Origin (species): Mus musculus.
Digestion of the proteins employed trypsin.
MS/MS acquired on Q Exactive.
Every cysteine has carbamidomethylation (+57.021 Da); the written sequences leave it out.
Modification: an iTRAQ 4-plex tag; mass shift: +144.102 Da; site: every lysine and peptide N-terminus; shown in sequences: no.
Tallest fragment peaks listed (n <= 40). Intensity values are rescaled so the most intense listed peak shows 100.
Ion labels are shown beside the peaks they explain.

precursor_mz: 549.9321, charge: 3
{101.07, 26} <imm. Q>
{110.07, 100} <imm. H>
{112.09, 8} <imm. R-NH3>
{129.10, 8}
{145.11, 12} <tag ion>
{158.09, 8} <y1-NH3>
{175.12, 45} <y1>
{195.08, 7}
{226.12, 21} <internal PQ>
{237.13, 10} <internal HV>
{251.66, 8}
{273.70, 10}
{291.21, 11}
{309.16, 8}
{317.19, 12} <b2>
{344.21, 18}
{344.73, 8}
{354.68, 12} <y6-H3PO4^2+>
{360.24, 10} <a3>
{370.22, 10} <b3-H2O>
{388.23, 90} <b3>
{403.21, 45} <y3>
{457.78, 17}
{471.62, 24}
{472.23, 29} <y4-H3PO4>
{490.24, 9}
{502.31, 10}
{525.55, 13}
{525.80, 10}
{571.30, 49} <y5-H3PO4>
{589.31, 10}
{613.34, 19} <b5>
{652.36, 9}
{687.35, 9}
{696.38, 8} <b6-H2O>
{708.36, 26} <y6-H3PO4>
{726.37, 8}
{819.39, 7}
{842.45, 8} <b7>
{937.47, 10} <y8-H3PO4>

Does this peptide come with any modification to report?
Yes. Modification(s): phosphorylation on S10.

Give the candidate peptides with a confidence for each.
ATAPQTQHVS[+79.9663]PMR
Confidence: 0.99

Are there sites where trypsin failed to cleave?
No missed sites.